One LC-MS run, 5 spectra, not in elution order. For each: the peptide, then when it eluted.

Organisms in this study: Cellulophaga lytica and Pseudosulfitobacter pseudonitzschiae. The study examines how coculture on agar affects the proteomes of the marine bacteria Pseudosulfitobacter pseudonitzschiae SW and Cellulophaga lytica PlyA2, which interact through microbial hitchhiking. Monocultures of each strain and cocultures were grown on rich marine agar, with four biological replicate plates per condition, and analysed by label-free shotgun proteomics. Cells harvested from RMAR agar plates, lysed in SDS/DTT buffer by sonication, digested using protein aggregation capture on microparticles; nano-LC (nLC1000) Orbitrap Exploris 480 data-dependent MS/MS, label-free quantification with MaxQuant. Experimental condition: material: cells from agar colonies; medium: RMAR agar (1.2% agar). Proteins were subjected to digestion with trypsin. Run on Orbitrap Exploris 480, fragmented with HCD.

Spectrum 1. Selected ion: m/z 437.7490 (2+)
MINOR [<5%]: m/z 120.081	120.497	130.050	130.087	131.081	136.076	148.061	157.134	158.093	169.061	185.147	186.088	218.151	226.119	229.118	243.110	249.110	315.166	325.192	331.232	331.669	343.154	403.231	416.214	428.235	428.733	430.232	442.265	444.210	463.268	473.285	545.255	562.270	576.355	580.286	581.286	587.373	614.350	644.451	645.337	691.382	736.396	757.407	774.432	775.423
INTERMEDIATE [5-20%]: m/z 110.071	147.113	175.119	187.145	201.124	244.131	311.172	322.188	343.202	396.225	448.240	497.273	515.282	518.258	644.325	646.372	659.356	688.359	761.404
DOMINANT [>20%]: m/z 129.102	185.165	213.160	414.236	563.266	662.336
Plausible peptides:
#1 LVVDKATE 0.99
Explained peaks: 148.061: y1 | 249.110: y2 | 448.240: y4 | 563.266: y5 | 662.336: y6 | 331.669: y6++ | 761.404: y7 | 213.160: b2 | 130.050: y1-H2O | 430.232: y4-H2O | 545.255: y5-H2O | 644.325: y6-H2O | 185.165: a2 | 244.131: internal-DK | 315.166: internal-DKA | 414.236: internal-VDKA | 416.214: internal-DKAT | 442.265: internal-VVDK
Apparently also in the isolation window: ANGIDVER (2+, m/z 437.22): 175.119: y1 | 186.088: b2 | 243.110: b3 | 403.231: y3 | 518.258: y4 | 688.359: y6
RT: 12.6 min

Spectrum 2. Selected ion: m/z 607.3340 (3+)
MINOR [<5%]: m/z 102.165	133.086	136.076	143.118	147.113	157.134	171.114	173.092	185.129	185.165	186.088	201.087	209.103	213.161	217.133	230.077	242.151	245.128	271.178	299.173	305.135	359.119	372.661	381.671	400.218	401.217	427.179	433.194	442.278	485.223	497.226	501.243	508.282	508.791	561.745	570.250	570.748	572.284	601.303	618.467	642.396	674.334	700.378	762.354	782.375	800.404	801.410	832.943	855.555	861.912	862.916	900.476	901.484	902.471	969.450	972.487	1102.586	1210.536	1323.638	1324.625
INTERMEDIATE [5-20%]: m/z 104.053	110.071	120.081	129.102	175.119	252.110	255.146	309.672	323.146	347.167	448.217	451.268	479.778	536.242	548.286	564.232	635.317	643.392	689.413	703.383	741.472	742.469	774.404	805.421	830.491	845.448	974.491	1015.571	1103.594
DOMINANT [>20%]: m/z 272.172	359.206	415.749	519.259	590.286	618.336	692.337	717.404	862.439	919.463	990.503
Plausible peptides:
#1 HNAPVVVIAGGLGSFEPR 0.99
Explained peaks: 175.119: y1 | 272.172: y2 | 401.217: y3 | 548.286: y4 | 635.317: y5 | 692.337: y6 | 805.421: y7 | 862.439: y8 | 919.463: y9 | 990.503: y10 | 1103.594: y11 | 252.110: b2 | 323.146: b3 | 618.336: b6 | 309.672: b6++ | 717.404: b7 | 359.206: b7++ | 830.491: b8 | 415.749: b8++ | 451.268: b9++ | 479.778: b10++ | 1015.571: b11 | 255.146: y2-NH3 | 972.487: y10-H2O | 305.135: b3-H2O | 700.378: b7-NH3 | 689.413: a7 | 143.118: internal-GL-CO | 157.134: internal-IA-CO | 171.114: internal-GL | 185.129: internal-IA | 185.165: internal-VI-CO | 186.088: internal-NA | 213.161: internal-VI | 242.151: internal-IAG | 299.173: internal-IAGG | 110.071: imm. H | 120.081: imm. F
Apparently also in the isolation window: MSHAHPTFTEAIKEAALAATGDR (4+, m/z 607.05): 347.167: y3 | 427.179: b4 | 448.217: y4 | 564.232: b5 | 590.286: y6 | 845.448: y9 | 974.491: y10 | 1102.586: y11 | 1210.536: b11
RT: 33.6 min

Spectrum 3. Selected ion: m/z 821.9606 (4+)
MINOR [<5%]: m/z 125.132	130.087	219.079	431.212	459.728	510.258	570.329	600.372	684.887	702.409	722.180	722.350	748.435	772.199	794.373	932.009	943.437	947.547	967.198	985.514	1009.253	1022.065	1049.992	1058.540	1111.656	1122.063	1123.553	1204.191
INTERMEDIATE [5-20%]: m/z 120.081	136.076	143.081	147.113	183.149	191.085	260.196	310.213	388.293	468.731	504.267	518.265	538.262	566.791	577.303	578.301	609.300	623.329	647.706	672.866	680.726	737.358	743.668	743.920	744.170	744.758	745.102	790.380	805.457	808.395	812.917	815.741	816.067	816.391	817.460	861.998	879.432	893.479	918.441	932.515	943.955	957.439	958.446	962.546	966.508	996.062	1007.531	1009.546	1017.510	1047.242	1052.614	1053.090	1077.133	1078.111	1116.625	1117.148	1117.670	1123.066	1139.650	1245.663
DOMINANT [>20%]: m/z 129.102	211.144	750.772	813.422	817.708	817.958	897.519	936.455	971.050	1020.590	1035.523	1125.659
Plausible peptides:
#1 EAISHAQAAGVPIVFAINKIDRPTANPDKIK 0.99
Explained peaks: 147.113: y1 | 260.196: y2 | 388.293: y3 | 600.372: y5 | 1139.650: y10 | 570.329: y10++ | 748.435: y13++ | 805.457: y14++ | 861.998: y15++ | 897.519: y16++ | 971.050: y17++ | 647.706: y17+++ | 1020.590: y18++ | 680.726: y18+++ | 1077.133: y19++ | 1125.659: y20++ | 750.772: y20+++ | 743.668: y28++++ | 538.262: b5 | 609.300: b6 | 737.358: b7 | 808.395: b8 | 879.432: b9 | 936.455: b10 | 468.731: b10++ | 1035.523: b11 | 518.265: b11++ | 566.791: b12++ | 1245.663: b13 | 623.329: b13++ | 672.866: b14++ | 966.508: b28+++ | 129.102: y1-H2O | 130.087: y1-NH3 | 962.546: y17-NH3++ | 1117.148: y20-NH3++ | 790.380: b8-H2O | 431.212: b9-H2O++ | 918.441: b10-H2O | 459.728: b10-H2O++ | 1017.510: b11-H2O | 1007.531: a11 | 817.460: precursor-H2O++++ | 817.708: precursor-NH3++++ | 143.081: internal-AA | 183.149: internal-PI-CO | 211.144: internal-PI | 310.213: internal-VPI | 120.081: imm. F | 743.920: y28++++ isotope | 744.170: y28++++ 2nd isotope | 817.958: precursor-NH3++++ isotope
RT: 29.8 min

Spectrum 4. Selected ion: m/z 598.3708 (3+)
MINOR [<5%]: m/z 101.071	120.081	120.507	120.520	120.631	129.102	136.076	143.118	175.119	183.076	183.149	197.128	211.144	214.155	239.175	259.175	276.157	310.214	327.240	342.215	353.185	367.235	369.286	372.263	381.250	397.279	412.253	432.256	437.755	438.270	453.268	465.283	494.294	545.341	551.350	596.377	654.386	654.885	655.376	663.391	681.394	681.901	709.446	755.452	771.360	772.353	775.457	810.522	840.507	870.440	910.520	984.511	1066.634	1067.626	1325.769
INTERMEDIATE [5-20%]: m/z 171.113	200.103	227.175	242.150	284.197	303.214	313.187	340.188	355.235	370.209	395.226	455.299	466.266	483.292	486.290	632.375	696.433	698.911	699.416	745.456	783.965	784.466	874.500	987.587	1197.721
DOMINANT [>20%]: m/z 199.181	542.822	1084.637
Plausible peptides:
#1 IIGLAQLPLEISLEKR 0.99
Explained peaks: 175.119: y1 | 303.214: y2 | 432.256: y3 | 545.341: y4 | 632.375: y5 | 745.456: y6 | 874.500: y7 | 437.755: y7++ | 987.587: y8 | 494.294: y8++ | 1084.637: y9 | 542.822: y9++ | 1197.721: y10 | 1325.769: y11 | 663.391: y11++ | 698.911: y12++ | 755.452: y13++ | 783.965: y14++ | 840.507: y15++ | 227.175: b2 | 284.197: b3 | 397.279: b4 | 596.377: b6 | 1066.634: y9-H2O | 654.386: y11-H2O++ | 654.885: y11-NH3++ | 775.457: y14-NH3++ | 199.181: a2 | 369.286: a4 | 143.118: internal-IG-CO | 171.113: internal-IG | 183.149: internal-LP-CO | 200.103: internal-AQ | 211.144: internal-LP | 214.155: internal-QL-CO | 242.150: internal-QL | 313.187: internal-LAQ | 340.188: internal-PLE | 355.235: internal-IGLA | 370.209: internal-GLAQ | 453.268: internal-LPLE | 101.071: imm. Q | 699.416: y12++ isotope | 784.466: y14++ isotope
RT: 41.9 min

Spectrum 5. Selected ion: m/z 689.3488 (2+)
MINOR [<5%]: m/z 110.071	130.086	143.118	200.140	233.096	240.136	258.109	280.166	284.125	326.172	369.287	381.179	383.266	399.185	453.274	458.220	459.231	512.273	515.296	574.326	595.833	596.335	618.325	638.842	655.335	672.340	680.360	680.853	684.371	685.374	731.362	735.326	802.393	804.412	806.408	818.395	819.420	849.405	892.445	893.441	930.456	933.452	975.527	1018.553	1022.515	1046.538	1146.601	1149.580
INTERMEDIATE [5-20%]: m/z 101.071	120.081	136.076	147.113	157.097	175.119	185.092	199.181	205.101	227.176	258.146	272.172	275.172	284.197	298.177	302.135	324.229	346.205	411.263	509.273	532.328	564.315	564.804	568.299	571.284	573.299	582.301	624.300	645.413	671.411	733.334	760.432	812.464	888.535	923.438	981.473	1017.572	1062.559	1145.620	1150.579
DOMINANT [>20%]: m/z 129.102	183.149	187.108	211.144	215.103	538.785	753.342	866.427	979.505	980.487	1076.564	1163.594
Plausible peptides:
#1 DVSPIIEDYAQK 0.99
Explained peaks: 147.113: y1 | 275.172: y2 | 346.205: y3 | 509.273: y4 | 624.300: y5 | 753.342: y6 | 866.427: y7 | 979.505: y8 | 1076.564: y9 | 538.785: y9++ | 1163.594: y10 | 582.301: y10++ | 215.103: b2 | 302.135: b3 | 399.185: b4 | 512.273: b5 | 129.102: y1-H2O | 130.086: y1-NH3 | 258.146: y2-NH3 | 735.326: y6-H2O | 849.405: y7-NH3 | 573.299: y10-H2O++ | 284.125: b3-H2O | 381.179: b4-H2O | 187.108: a2 | 157.097: internal-SP-CO | 183.149: internal-PI-CO | 185.092: internal-SP | 199.181: internal-II-CO | 211.144: internal-PI | 227.176: internal-II | 280.166: internal-SPI-H2O | 298.177: internal-SPI | 324.229: internal-PII | 411.263: internal-SPII | 453.274: internal-PIIE | 568.299: internal-PIIED | 731.362: internal-PIIEDY | 101.071: imm. Q | 136.076: imm. Y
RT: 29.1 min